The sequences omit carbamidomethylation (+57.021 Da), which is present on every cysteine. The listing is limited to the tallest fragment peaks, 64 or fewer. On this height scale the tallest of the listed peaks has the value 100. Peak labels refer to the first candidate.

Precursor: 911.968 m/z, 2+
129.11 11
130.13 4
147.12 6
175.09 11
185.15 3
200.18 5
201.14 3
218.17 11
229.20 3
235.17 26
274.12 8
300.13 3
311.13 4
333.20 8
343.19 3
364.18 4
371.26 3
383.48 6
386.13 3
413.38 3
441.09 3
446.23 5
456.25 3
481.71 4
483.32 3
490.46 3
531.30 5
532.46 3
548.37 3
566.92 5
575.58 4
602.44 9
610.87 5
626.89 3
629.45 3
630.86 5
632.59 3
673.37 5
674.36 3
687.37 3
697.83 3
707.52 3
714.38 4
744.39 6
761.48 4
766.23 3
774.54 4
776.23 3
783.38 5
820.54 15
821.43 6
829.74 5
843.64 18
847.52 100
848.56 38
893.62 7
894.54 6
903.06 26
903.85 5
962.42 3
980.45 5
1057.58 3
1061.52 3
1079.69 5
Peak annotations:
ion	m/z
y1-H2O	129.11
y1	147.12
y2-H2O	200.18
y2	218.17
b2	235.17
b3-H2O	274.12
y3	333.20
y4	446.23
y6	602.44
y7	673.37
y7 M+1	674.36
y14(2+)	687.37
y8	744.39
y18(2+) or y9	843.64
b9-H2O	847.52
b9-H2O M+1	848.56
precursor-H2O(2+)	903.06
b10-H2O	962.42
b10	980.45
y11	1057.58
b11-H2O	1061.52
Interpretation: HPGGTTSQVDVAAGVLDAK
Match confidence: very high, 99%
Runners-up: none close
Calculated mass: 1821.9221 Da
Share of listed intensity explained: 62%
Backbone bonds with an ion: 11 of 18
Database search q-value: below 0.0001
From protein: ESX-1 secretion-associated protein EspG1 (espG1, A0QNI7)
Protein's organism: Mycolicibacterium smegmatis

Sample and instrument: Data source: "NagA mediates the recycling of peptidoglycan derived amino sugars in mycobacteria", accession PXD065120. Taxon: Mycolicibacterium smegmatis. Recorded for this sample: material: whole cells; medium: Middlebrook 7H9; time: mid-exponential phase (OD600 0.8); genotype: nagA deletion mutant. Digest: trypsin. The instrument in this experiment was Orbitrap Fusion. The fragment scans are low resolution (about ±0.5 m/z).